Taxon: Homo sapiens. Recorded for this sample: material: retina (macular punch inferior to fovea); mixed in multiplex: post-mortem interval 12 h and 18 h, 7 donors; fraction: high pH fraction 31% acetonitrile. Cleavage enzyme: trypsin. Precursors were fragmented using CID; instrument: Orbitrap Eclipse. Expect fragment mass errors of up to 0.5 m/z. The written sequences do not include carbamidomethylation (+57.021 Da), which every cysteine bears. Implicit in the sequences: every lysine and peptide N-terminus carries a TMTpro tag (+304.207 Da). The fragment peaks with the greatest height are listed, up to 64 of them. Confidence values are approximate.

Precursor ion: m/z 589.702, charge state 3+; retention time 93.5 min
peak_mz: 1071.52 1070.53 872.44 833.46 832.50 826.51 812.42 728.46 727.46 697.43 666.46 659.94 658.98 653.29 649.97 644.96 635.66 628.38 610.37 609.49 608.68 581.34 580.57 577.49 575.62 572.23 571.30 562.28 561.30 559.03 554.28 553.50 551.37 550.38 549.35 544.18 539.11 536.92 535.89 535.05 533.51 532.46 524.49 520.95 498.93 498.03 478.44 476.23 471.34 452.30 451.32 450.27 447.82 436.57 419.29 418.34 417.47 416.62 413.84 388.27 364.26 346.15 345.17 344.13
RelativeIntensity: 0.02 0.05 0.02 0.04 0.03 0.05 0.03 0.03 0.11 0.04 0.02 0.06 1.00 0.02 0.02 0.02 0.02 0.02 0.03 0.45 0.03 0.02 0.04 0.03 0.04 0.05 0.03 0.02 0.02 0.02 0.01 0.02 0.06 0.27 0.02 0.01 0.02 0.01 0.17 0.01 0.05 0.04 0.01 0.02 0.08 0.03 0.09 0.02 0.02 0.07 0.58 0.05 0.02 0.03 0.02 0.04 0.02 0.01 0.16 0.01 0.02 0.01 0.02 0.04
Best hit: LPLVVEDFVK
Assignment confidence: high
Modifications: only the fixed ones
Chemical formula: C72[13C]14H141N13[15N]4O21
Intensity explained: 72%
Backbone bonds with an ion: 7 of 9
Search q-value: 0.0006
Protein match: Glutamine amidotransferase-like class 1 domain-containing protein 1 (GATD1, Q8NB37)
Precursor neutral mass: 1766.084 Da
Peak assignments: 413.84: b5^2 | 418.34: b1 | 451.32: y1 | 452.30: y1 iso1 | 478.44: b6^2 | 535.89: b7^2 | 550.38: y2 | 551.37: y2 iso1 | 609.49: b8^2 | 658.98: b9^2 | 697.43: y3 | 727.46: b4 | 728.46: b4 iso1 | 812.42: y4 | 826.51: b5 | 1070.53: b7 | 1071.52: b7 iso1